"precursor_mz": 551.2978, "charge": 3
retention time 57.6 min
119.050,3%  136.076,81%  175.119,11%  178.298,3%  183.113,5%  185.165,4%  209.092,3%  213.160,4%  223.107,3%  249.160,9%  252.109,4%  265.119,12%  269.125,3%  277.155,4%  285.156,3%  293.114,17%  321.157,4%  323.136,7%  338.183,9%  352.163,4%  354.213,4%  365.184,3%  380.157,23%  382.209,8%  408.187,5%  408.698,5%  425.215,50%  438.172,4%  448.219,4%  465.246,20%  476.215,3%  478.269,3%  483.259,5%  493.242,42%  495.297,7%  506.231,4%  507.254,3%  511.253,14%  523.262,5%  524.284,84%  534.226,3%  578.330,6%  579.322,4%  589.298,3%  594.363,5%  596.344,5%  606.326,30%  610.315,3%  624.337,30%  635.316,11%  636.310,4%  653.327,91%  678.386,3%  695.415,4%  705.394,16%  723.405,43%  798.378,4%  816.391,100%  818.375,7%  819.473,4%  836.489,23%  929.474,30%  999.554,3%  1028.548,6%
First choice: EPNGLIVLYEVSYR
Match confidence: firm
Calculated mass: 1650.8617 Da
Explained intensity: 90%
Protein match: Insulin receptor (INSR, P06213)
Order not fixed by the main ion series: E1-L5
Assigned peaks: {"imm(Y)": 136.076, "y1+": 175.119, "int IV-CO": 185.165, "b2-H2O+": 209.092, "int IV": 213.160, "int LY-CO": 249.160, "int YE-CO": 265.119, "int PNG": 269.125, "int LY": 277.155, "int NGL": 285.156, "int YE": 293.114, "y2-NH3+": 321.157, "b3-H2O+": 323.136, "y2+": 338.183, "b4-H2O+": 380.157, "int PNGL": 382.209, "y3-NH3+": 408.187, "y6++": 408.698, "y3+": 425.215, "y7++": 465.246, "a5+": 483.259, "b5-H2O+": 493.242, "int PNGLI": 495.297, "y4-NH3+": 507.254, "b5+": 511.253, "y4+": 524.284, "int PNGLIV": 594.363, "a6+": 596.344, "b6-H2O+": 606.326, "b6+": 624.337, "y5-H2O+": 635.316, "y5+": 653.327, "a7+": 695.415, "b7-H2O+": 705.394, "b7+": 723.405, "y6-H2O+": 798.378, "y6+": 816.391, "b8+": 836.489, "y7+": 929.474, "b9+": 999.554, "y8+": 1028.548}

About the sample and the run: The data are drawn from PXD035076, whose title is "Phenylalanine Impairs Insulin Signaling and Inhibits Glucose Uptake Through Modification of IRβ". Organism: Homo sapiens. The sample: strain: HepG2; material: cells; genotype: ectopic expression of FLAG-tagged insulin receptor; extract: anti-FLAG immunoprecipitation of insulin receptor, on-bead trypsin digest. Proteins were subjected to digestion with trypsin. Spectra from Orbitrap Fusion Lumos, fragmentation method HCD.